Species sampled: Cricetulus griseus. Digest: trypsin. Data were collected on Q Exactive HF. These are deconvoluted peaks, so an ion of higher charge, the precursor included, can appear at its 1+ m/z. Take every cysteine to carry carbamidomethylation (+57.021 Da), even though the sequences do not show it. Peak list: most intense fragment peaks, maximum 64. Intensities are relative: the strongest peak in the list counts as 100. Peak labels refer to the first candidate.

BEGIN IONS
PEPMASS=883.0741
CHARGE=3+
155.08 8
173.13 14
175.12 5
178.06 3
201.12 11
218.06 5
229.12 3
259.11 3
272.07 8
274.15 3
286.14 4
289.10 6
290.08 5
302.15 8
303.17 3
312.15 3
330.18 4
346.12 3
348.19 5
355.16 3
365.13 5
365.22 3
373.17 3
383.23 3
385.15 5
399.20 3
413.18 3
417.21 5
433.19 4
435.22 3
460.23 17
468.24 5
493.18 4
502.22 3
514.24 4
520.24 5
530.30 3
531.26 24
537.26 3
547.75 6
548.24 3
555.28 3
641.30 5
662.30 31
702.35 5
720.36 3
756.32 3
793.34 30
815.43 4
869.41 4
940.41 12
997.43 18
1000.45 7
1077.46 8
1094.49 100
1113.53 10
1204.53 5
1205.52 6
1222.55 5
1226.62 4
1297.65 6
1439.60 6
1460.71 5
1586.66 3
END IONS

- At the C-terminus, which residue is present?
  R = arginine.

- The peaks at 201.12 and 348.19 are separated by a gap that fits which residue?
  Gap 147.07: phenylalanine (F), residue mass 147.07.

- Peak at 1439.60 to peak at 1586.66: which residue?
  Taking the difference yields 147.06, in agreement with phenylalanine (F), residue mass 147.07.

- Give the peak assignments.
  175.12 → y1+ +R
460.23 → y4+ +GNN
531.26 → y5+ +A
662.30 → y6+ +M
793.34 → y7+ +M
940.41 → y8+ +F
997.43 → y9+ +G
1094.49 → y10+ +P
547.75 → y10++
1222.55 → y11+ +Q
1439.60 → y13+ +GC
1586.66 → y14+ +F
201.12 → b2+ +SL
348.19 → b3+ +F
435.22 → b4+ +S
720.36 → b7+ +LGD
514.24 → y5-NH3+
1077.46 → y10-NH3+
1205.52 → y11-NH3+
330.18 → b3-H2O+
417.21 → b4-H2O+
530.30 → b5-H2O+
702.35 → b7-H2O+
815.43 → b8-H2O+
173.13 → a2+
155.08 → int PG
218.06 → int GC
229.12 → int DI
286.14 → int LGD
289.10 → int CQ
302.15 → int PGF
346.12 → int GCQ
365.13 → int FGC
373.17 → int SLGD
433.19 → int PGFM
493.18 → int FGCQ

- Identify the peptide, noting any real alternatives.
  SLFSLGDIVEFGCQPGFMMAGNNR - near certain

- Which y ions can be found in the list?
  y1, y4, y5, y6, y7, y8, y9, y10, y11, y13 and y14.

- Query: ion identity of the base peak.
  Assignment for m/z 1094.49: y10+, i.e. the last 10 residues (PGFMMAGNNR), charge 1+.

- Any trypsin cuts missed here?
  No, none.